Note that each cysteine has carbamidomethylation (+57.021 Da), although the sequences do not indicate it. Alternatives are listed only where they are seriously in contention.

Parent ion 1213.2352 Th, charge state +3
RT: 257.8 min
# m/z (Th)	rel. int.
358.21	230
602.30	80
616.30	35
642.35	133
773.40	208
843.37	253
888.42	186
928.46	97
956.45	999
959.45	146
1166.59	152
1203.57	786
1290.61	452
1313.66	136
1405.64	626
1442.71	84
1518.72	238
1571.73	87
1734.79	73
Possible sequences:
1) ADDRAWQLPLFEEYQEQLDSPFADMGNIGGPK: secure
Elemental formula: C162H237N41O53S
Calculated mass: 3636.6831 Da
From protein: Probable cytosol aminopeptidase (pepA, Q88P73)
Neutral mass: 3636.684 Da
Peak assignments:
956.45 → b8
1203.57 → y12
1405.64 → y14
1290.61 → y13
843.37 → b7
1518.72 → y15
358.21 → y4
773.40 → y8
888.42 → y9
1166.59 → b10
959.45 → y10
1313.66 → b11
642.35 → y7
928.46 → a8
1571.73 → b13
1442.71 → b12
602.30 → y12++
1734.79 → b14

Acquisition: Sampled organism(s): Pseudomonas putida KT2440. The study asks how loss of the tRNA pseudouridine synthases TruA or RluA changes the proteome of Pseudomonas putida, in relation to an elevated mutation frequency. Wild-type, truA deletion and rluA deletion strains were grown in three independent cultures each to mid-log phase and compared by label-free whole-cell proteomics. Cells grown in M9 glucose + casamino acids to mid-log (OD580 ~1.0); whole-cell proteome trypsin digested; label-free LC-MS/MS on Agilent 1200 nanoLC with LTQ Orbitrap XL; MaxQuant/Perseus quantification. Experimental condition: strain: PaW85 (KT2440 isogenic); material: whole cells; genotype: wild type; medium: M9 glucose + casamino acids; time: mid-log phase. Digest: trypsin. Note that the instrument was LTQ Orbitrap XL.